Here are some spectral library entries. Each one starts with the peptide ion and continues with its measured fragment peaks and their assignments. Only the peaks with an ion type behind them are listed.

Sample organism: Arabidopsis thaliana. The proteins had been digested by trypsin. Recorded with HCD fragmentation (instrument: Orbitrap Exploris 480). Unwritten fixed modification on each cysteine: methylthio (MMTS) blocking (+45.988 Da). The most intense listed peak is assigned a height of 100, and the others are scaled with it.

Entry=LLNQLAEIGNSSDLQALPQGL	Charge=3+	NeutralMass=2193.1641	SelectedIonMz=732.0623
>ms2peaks
132.102/12 (y1)
189.124/19 (y2)
199.181/16 (a2)
227.177/15 (b2)
283.141/16 (internal-PQG)
317.184/7 (y3)
356.194/10 (internal-LNQ)
397.209/24 (y4-NH3)
414.236/100 (y4)
469.278/17 (b4)
527.319/13 (y5)
582.362/10 (b5)
782.447/11 (b7)
895.530/11 (b8)
//
Assignment confidence: near certain, 99%

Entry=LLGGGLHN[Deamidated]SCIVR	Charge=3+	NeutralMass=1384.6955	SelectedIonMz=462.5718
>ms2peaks
158.093/10 (y1-NH3)
175.120/29 (y1)
199.181/77 (a2)
227.176/18 (b2)
257.162/20 (y2-NH3)
274.187/9 (y2)
285.157/8 (internal-LGGG)
370.246/10 (y3-NH3)
438.198/84 (y7++)
523.251/9 (y9++)
551.761/7 (y10++)
571.267/11 (y11-H2O++)
580.273/91 (y11++)
623.301/53 (y5)
636.817/37 (y12++)
720.317/12 (y6-H2O)
721.301/8 (y6-NH3)
738.329/100 (y6)
875.391/47 (y7)
//
Assignment confidence: near certain, 99%

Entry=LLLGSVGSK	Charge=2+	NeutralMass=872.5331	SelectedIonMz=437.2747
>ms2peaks
129.103/8 (y1-H2O)
130.087/3 (y1-NH3)
147.113/7 (y1)
171.113/2 (internal-LG)
199.181/82 (a2)
216.135/2 (y2-H2O)
226.119/2 (internal-GSV-H2O)
227.176/31 (b2)
234.145/5 (y2)
240.135/3 (internal-LGS-H2O)
244.130/1 (internal-GSV)
258.145/3 (internal-LGS)
273.157/2 (y3-H2O)
291.167/21 (y3)
301.151/1 (internal-GSVG)
324.190/1 (y7++)
357.214/1 (internal-LGSV)
390.236/8 (y4)
459.258/1 (y5-H2O)
477.268/7 (y5)
516.279/3 (y6-H2O)
534.289/43 (y6)
629.364/7 (y7-H2O)
647.374/100 (y7)
742.447/1 (y8-H2O)
760.458/19 (y8)
//
Assignment confidence: near certain, 99%

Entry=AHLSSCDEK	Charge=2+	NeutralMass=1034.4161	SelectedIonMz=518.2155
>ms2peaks
129.102/21 (y1-H2O)
130.087/15 (y1-NH3)
147.113/22 (y1)
175.072/3 (internal-SS)
181.109/28 (a2)
209.104/100 (b2)
223.156/6 (internal-HL-CO)
245.078/2 (internal-DE)
251.151/10 (internal-HL)
258.145/27 (y2-H2O)
276.156/26 (y2)
294.192/2 (a3)
304.178/3 (b3-H2O)
322.188/23 (b3)
338.186/2 (internal-HLS)
352.061/3 (internal-SCD)
391.183/4 (y3)
409.218/2 (b4)
439.096/6 (internal-SSCD)
478.244/3 (b5-H2O)
482.698/16 (y8++)
540.180/7 (y4)
627.210/9 (y5)
696.233/3 (y6-H2O)
714.245/36 (y6)
742.264/3 (b7-H2O)
760.276/10 (b7)
809.321/5 (y7-H2O)
827.329/46 (y7)
//
Assignment confidence: near certain, 99%

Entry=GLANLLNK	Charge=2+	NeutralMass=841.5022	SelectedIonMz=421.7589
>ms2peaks
129.103/12 (y1-H2O)
130.087/3 (y1-NH3)
143.118/100 (a2)
147.113/6 (y1)
157.134/2 (internal-LA-CO)
158.093/1 (internal-AN-CO)
171.113/30 (b2)
185.129/1 (internal-LA)
186.088/14 (internal-AN)
200.140/3 (internal-NL-CO)
228.135/5 (internal-NL)
242.151/3 (b3)
243.146/2 (y2-H2O)
244.130/5 (y2-NH3)
261.157/25 (y2)
299.172/19 (internal-LAN)
339.167/2 (b4-NH3)
341.220/4 (internal-NLL)
357.214/2 (y3-NH3)
374.241/14 (y3)
412.257/4 (internal-LANL)
452.252/1 (b5-NH3)
487.325/8 (y4)
584.342/3 (y5-NH3)
601.369/12 (y5)
655.380/4 (y6-NH3)
672.406/41 (y6)
//
Assignment confidence: near certain, 99%

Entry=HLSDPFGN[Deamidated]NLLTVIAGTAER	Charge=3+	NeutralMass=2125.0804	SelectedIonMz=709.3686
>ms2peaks
120.081/41 (immonium F)
173.129/50 (internal-LS-CO)
175.119/22 (y1)
185.166/7 (internal-VI-CO)
187.145/5 (internal-LT-CO)
197.129/10 (internal-LT-H2O)
201.124/26 (internal-LS)
213.160/5 (internal-VI)
215.140/8 (internal-LT)
223.156/14 (a2)
230.078/11 (internal-N[Deamidated]N)
251.151/24 (b2)
287.099/22 (internal-GN[Deamidated]N)
375.201/5 (y3)
453.210/34 (b4)
476.249/12 (y4)
492.214/14 (b9++)
531.221/7 (internal-PFGN[Deamidated]N)
533.269/89 (y5)
548.758/38 (b10++)
604.307/91 (y6)
644.306/8 (internal-PFGN[Deamidated]NL)
646.820/12 (b12-H2O++)
655.824/10 (b12++)
669.339/5 (a6)
697.331/34 (b6)
717.391/100 (y7)
754.354/21 (b7)
816.459/46 (y8)
851.374/5 (b8-H2O)
869.380/8 (b8)
899.495/5 (y9-H2O)
917.507/100 (y9)
965.412/5 (b9-H2O)
966.404/6 (b9-NH3)
983.424/81 (b9)
1030.591/23 (y10)
1068.518/11 (a10)
1096.510/53 (b10)
1209.589/13 (b11)
1292.628/29 (b12-H2O)
1310.645/9 (b12)
1409.707/5 (b13)
//
Assignment confidence: very likely, 95%